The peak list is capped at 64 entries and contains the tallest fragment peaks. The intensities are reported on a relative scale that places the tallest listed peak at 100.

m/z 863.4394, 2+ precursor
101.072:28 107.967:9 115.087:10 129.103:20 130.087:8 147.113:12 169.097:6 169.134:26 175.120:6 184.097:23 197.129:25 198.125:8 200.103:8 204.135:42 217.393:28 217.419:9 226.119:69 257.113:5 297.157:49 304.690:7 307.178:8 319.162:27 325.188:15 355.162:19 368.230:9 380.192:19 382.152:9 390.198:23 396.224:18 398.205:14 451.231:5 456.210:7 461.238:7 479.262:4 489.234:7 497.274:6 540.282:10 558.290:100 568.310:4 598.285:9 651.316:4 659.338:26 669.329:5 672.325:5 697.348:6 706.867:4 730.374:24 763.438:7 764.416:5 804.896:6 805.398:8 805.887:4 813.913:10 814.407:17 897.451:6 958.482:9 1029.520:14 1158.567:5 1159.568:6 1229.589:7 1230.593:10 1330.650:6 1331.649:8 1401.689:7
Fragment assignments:
mz,ion
147.113,y1
204.135,y2
319.162,y3
390.198,y4
461.238,y5
558.290,y6
659.338,y7
730.374,y8
958.482,y9
1029.520,y10
1158.567,y11
1330.650,y13
1401.689,y14
197.129,b2
325.188,b3
396.224,b4
497.274,b5
568.310,b6
697.348,b7
129.103,y1-H2O
130.087,y1-NH3
540.282,y6-H2O
804.896,y16-H2O 2+
805.398,y16-NH3 2+
307.178,b3-H2O
479.262,b5-H2O
169.134,a2
368.230,a4
169.097,int. PA
198.125,int. PQ-CO
200.103,int. QA
226.119,int. PQ
297.157,int. PQA
355.162,int. PAAD
398.205,int. PQAT
598.285,int. PQATAE
101.072,imm Q
1159.568,y11 isotope
1331.649,y13 isotope
Possible identities:
  VPQATAEAK(+100.02)ATPAADGK (confidence 0.99)
Modified residues: succinylation on K9; Chemical formula: C73H120N20O28; Precursor error: +3.6 ppm; Matched intensity: 75%; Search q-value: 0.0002; From protein: Cell cycle exit and neuronal differentiation protein 1 (Cend1, Q9JKC6); Position in protein: 17-33; Protein's organism: Mus musculus; Precursor neutral mass: 1724.864 Da

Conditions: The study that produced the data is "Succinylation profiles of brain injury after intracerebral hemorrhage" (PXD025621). Sample from Mus musculus. Recorded for this sample: strain: C57BL/6; material: brain tissue; treatment: sham (saline injection); time: 3 days after surgery; extract: succinyllysine-enriched peptides. Digested with trypsin. Spectra from Q Exactive HF, fragmentation method HCD.